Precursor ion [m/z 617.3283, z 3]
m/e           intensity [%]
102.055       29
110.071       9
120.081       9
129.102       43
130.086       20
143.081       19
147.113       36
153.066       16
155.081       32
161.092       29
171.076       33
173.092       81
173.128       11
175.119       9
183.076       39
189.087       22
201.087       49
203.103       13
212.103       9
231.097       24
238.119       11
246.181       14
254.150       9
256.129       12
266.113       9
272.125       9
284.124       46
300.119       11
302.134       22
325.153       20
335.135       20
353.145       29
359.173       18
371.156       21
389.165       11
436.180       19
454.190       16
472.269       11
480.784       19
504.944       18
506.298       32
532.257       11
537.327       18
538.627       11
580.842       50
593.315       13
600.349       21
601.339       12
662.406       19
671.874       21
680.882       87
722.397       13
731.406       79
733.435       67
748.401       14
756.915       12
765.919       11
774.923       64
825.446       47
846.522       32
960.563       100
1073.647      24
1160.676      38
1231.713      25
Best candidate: EATSTEASINIARPYVK
Probability: 0.99
Modifications: none
Molecular formula: C80H132N22O28
Monoisotopic mass: 1848.9581 Da
Mass error: +2.7 ppm
Bonds covered: 13 of 16
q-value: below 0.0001
From protein: Peptidase M16 domain protein (Amuc_0576, B2UPD6)
Species: Akkermansia muciniphila
Precursor neutral mass: 1848.963 Da
Matched peaks:
a_1+: 102.055
y_1-H2O+: 129.102
y_1-NH3+: 130.086
y_1+: 147.113
internal TS-CO: 161.092
internal TS-H2O: 171.076
a_2+: 173.092
b_2-H2O+: 183.076
internal TS: 189.087
b_2+: 201.087
internal TE-CO: 203.103
internal TE: 231.097
y_2+: 246.181
b_3-H2O+: 284.124
b_3+: 302.134
b_4-H2O+: 371.156
b_4+: 389.165
y_8-NH3++: 472.269
y_8++: 480.784
y_4+: 506.298
y_9++: 537.327
y_10++: 580.842
y_12-H2O++: 671.874
y_12++: 680.882
y_13-H2O++: 722.397
y_13++: 731.406
y_6+: 733.435
y_14-H2O++: 765.919
y_14++: 774.923
y_15++: 825.446
y_7+: 846.522
y_8+: 960.563
y_9+: 1073.647
y_10+: 1160.676
y_11+: 1231.713

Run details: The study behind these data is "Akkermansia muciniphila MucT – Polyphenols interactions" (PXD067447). Source species: Akkermansia muciniphila ATCC BAA-835. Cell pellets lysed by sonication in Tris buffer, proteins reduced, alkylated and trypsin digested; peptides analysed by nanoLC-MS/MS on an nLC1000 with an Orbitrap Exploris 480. Sample details: strain: MucT (ATCC BAA-835); material: cells; medium: basal medium; treatment: vehicle control; time: 21 h. The digest was prepared with trypsin. MS/MS on Orbitrap Exploris 480, fragmentation by HCD.